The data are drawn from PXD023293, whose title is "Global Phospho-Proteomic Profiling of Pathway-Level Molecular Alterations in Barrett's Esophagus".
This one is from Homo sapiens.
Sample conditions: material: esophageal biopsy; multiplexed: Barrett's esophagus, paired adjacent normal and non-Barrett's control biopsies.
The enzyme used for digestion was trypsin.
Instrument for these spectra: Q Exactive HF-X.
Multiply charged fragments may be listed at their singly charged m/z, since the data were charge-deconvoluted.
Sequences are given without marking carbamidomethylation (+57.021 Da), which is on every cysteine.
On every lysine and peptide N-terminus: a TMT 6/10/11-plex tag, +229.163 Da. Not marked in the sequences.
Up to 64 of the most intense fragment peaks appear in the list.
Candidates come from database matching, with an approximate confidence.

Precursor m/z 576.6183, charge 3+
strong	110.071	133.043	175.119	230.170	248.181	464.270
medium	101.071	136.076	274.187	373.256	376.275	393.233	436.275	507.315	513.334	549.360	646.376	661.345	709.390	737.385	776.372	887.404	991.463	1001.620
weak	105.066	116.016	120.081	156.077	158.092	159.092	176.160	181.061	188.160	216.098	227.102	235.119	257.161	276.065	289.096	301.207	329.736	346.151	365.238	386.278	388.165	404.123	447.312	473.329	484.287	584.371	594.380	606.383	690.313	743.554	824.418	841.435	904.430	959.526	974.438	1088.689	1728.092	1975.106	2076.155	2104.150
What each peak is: 175.119 [y1], 991.463 [y10], 301.207 [b1], 464.270 [b2], 158.092 [y1-NH3], 974.438 [y10-NH3], 776.372 [b6-H2O], 436.275 [a2], 101.071 [imm. Q], 136.076 [imm. Y], 230.170 [intact tag]
Matches:
* AYSEGGDGTASSQIR | highly likely
Mods: only the fixed ones | Formula: C68[13C]4H115N20[15N]O28 | Monoisotopic mass: 1726.8325 Da | Precursor mass error: +0.3 ppm | Explained intensity: 33% | Backbone bonds with an ion: 4 of 14 | Protein's organism: Homo sapiens | Residues the ladder does not order: S3-G5, G6-I14